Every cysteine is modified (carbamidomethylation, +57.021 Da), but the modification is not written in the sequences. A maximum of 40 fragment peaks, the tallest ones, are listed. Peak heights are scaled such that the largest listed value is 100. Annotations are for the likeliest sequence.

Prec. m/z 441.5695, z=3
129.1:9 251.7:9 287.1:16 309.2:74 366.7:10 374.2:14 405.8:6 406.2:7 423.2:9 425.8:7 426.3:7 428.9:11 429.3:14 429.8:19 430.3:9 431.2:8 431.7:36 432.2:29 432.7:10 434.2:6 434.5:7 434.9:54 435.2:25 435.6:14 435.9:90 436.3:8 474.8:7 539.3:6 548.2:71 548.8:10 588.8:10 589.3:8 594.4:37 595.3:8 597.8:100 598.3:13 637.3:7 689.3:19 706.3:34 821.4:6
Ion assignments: [(374.2, "y3"), (251.7, "y4 2+"), (309.2, "y5 2+"), (366.7, "y6 2+"), (431.7, "y7 2+"), (474.8, "y8 2+"), (548.2, "y9 2+"), (597.8, "y10 2+"), (706.3, "b6"), (821.4, "b7"), (129.1, "y1-H2O"), (539.3, "y9-H2O 2+"), (287.1, "b5-H2O 2+"), (434.2, "a4"), (588.8, "b10 2+ or y10-H2O 2+"), (435.9, "precursor-H2O 3+")]
Best hit: KVFSEDDKVQK
Confidence in the match: near certain
Calculated monoisotopic mass: 1321.6878 Da
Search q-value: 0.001

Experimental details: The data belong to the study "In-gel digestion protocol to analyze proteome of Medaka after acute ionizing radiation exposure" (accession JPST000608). Protease: trypsin. MS2 resolution: low (0.5 m/z tolerance).